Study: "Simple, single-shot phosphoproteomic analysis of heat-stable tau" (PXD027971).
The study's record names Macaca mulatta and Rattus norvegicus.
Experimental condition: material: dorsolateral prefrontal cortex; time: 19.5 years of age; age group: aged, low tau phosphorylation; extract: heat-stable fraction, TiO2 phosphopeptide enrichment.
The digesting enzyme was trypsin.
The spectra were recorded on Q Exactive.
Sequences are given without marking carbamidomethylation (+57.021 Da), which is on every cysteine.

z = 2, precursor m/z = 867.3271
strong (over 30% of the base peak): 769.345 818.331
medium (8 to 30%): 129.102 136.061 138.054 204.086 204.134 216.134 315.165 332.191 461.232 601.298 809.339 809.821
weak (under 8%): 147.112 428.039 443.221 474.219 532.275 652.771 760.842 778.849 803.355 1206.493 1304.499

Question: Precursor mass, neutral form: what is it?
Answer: Neutral mass = 2 × (m/z − 1.00728) = 1732.640 Da.

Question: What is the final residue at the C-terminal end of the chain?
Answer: K, that is, lysine.

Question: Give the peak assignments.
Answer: y1-H2O at 129.102, y1 at 147.112, y2 at 204.134, b2 at 216.134, y3-NH3 at 315.165, y3 at 332.191, y4-H2O at 443.221, y4 at 461.232, b4 at 474.219, y5 at 532.275, y6-H3PO4 at 601.298, b7-H3PO4 at 809.339, p-H3PO4^2 at 818.331

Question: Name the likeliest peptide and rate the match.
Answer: SKEES[+79.9663]HEQS[+79.9663]AEQGK
Estimated probability: 98%
Other candidates: nothing close

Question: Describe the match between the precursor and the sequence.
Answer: Calculation gives m/z 867.3244, hence an error of +3.1 ppm.

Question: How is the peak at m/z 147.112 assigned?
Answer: The annotation at m/z 147.112 is y1, which stands for the last residue (K), charge 1+.

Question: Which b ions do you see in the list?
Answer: b2 and b4.